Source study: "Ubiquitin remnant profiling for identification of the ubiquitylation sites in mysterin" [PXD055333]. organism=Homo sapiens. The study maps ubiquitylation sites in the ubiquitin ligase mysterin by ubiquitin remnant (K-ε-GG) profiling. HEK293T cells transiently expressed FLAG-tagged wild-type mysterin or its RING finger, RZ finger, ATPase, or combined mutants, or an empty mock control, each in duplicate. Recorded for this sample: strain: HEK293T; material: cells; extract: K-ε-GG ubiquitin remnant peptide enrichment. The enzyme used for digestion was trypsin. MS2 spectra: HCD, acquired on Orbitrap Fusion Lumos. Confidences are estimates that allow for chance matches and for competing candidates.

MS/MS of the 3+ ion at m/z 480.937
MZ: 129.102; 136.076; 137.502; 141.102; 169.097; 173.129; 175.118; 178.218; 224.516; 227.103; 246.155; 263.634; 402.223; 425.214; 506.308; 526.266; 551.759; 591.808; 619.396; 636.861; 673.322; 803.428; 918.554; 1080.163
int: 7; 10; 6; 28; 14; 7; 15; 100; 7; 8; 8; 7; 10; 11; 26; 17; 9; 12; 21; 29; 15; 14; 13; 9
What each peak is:
141.10 → a2
169.10 → b2
175.12 → y1
246.16 → y2
506.31 → y4
619.40 → y5
636.86 → y10²⁺
918.55 → y7
Top candidate: APPEQGK(+114.04)IFIAR [99%]
Explained intensity: 38%; Protein: Sterol O-acyltransferase 1 (SOAT1, P35610); Location: 114-125; Protein's organism: Homo sapiens; Neutral mass: 1439.789 Da; Order not shown by the fragments: A1-P2, P3-Q5, G6-K7, F9-I10